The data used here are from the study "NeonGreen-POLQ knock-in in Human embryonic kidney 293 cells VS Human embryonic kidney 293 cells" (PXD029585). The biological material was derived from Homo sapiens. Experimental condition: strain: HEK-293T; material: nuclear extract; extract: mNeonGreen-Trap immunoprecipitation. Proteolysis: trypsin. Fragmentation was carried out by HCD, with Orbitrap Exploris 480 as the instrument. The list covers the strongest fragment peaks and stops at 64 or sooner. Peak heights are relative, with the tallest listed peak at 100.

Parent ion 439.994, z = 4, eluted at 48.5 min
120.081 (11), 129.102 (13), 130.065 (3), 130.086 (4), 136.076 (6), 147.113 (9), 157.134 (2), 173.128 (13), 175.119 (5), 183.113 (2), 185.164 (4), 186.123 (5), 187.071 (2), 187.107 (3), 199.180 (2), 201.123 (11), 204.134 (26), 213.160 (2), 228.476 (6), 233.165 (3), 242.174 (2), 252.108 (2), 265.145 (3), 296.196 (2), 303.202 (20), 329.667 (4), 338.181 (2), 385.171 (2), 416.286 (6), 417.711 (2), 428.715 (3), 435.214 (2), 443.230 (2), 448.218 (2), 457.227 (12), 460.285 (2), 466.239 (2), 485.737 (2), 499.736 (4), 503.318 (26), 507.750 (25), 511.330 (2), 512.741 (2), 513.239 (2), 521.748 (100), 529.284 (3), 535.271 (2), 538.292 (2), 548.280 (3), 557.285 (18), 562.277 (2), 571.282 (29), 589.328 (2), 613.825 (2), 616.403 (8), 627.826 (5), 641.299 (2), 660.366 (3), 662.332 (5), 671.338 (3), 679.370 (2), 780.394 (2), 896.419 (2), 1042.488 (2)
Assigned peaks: b9++ 521.748 | b10++ 571.282 | y5 503.318 | y2 204.134 | y3 303.202 | int. LS-CO 173.128 | y1-H2O 129.102 | b8++ 457.227 | int. LS 201.123 | y1 147.113 | y6 616.403 | y4 416.286 | b11++ 627.826 | y2-H2O 186.123 | b12-H2O++ 662.332 | y1-NH3 130.086 | b5++ 329.667 | int. VL-CO 185.164 | b4 529.284 | b7++ 428.715 | y2-NH3 187.107 | b4++ 265.145 | b12++ 671.338 | int. GE 187.071 | b8-H2O++ 448.218 | b10-H2O++ 562.277 | b9 1042.488 | b5-NH3 641.299 | int. VL 213.160 | b9-NH3++ 513.239 | int. EPTG 385.171 | int. LS-H2O 183.113 | b9-H2O++ 512.741 | b8-NH3 896.419
Best hit: TRRDEPTGEVLSLVGK (very strong, 99%)
Modified residues: none | Matched intensity: 73% | Backbone bonds with an ion: 11 of 15 | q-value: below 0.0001 | Species: Homo sapiens | Neutral mass: 1755.947 Da | Residues whose order the peaks leave open: T1-D4, P6-T7